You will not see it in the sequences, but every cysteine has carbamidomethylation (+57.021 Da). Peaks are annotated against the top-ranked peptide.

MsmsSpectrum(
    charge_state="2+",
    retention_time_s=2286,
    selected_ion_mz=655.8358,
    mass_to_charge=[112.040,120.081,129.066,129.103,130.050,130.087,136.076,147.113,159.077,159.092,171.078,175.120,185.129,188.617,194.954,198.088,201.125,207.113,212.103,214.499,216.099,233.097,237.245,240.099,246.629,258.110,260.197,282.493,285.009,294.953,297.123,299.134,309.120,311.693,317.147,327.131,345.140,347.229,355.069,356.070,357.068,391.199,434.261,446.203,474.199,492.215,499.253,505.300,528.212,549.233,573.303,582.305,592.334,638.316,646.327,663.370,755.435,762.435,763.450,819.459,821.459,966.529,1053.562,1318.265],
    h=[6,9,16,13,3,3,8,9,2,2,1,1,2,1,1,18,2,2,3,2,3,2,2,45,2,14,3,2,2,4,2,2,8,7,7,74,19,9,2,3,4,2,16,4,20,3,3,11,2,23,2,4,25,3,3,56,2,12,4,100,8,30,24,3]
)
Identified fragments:
m/z 147.113: y_1 +K
m/z 260.197: y_2 +I
m/z 347.229: y_3 +S
m/z 434.261: y_4 +S
m/z 505.300: y_5 +A
m/z 592.334: y_6 +S
m/z 663.370: y_7 +A
m/z 762.435: y_8 +V
m/z 819.459: y_9 +G
m/z 966.529: y_10 +F
m/z 1053.562: y_11 +S
m/z 130.050: b_1 +(+42.01)-S
m/z 258.110: b_2 +Q
m/z 345.140: b_3 +S
m/z 492.215: b_4 +F
m/z 549.233: b_5 +G
m/z 129.103: y_1-H2O
m/z 130.087: y_1-NH3
m/z 582.305: y_12-H2O^2+
m/z 240.099: b_2-H2O
m/z 327.131: b_3-H2O
m/z 474.199: b_4-H2O
m/z 317.147: a_3
m/z 159.077: int(AS)
m/z 198.088: int(QS-H2O)
m/z 201.125: int(SI)
m/z 216.099: int(QS)
m/z 391.199: int(SFGV)
m/z 120.081: immonium F
Putative peptide: (+42.01)-SQSFGVASASSIK - very high
Mods: acetylation on the N-terminus
Molecular formula: C56H91N15O21
Calculated mass: 1309.6514 Da
Error: +4.3 ppm
Protein: Smoothelin-like protein 2 (SMTNL2, Q2TAL5)
Precursor neutral mass: 1309.657 Da
Order taken from the database: none

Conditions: Source species: Homo sapiens. Proteins were subjected to digestion with trypsin. Fragmented by HCD.